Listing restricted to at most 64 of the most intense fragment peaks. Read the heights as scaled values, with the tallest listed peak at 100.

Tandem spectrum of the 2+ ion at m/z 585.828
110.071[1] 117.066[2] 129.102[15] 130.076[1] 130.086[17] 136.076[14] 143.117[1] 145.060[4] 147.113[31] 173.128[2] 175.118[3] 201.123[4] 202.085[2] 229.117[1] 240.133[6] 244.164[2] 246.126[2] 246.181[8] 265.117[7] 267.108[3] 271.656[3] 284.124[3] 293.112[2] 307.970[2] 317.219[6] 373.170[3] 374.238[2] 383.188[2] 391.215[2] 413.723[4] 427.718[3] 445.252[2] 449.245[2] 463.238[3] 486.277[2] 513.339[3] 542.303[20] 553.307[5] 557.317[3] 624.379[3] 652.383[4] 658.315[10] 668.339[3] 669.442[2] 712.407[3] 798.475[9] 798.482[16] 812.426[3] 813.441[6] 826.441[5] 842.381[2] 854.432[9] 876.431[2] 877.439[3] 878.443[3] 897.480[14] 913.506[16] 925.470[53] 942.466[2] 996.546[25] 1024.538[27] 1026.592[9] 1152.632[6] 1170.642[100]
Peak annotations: precursor (1170.642) | b9 (925.470) | y1 (147.113) | b10 (1024.538) | a10 (996.546) | y1-17 (130.086) | y8 (913.506) | y7 (798.482) | y1-18 (129.102) | a9 (897.480) | b6 (658.315) | b8 (854.432) | y9 (1026.592) | y2 (246.181) | y3 (317.219) | b3-18 (240.133) | a8 (826.441) | int SL (201.123) | b2 (145.060) | y10^2 (557.317) | b9^2 (463.238) | y5 (513.339) | b4 (373.170) | b8^2 (427.718) | int SL-28 (173.128) | a2 (117.066) | y6 (669.442) | int LD (229.117)
Matches:
- GSLDERPVAVK, 99%
Molecular formula: C50H87N15O17
Explained intensity: 75%
Bonds covered: 9 of 10
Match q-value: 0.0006

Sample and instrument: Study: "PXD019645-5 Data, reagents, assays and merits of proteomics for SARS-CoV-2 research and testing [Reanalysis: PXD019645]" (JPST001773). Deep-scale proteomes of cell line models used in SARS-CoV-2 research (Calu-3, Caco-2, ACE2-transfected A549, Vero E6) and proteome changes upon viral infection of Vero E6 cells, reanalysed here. The proteins underwent trypsin digestion. Instrument of acquisition: Orbitrap Fusion Lumos.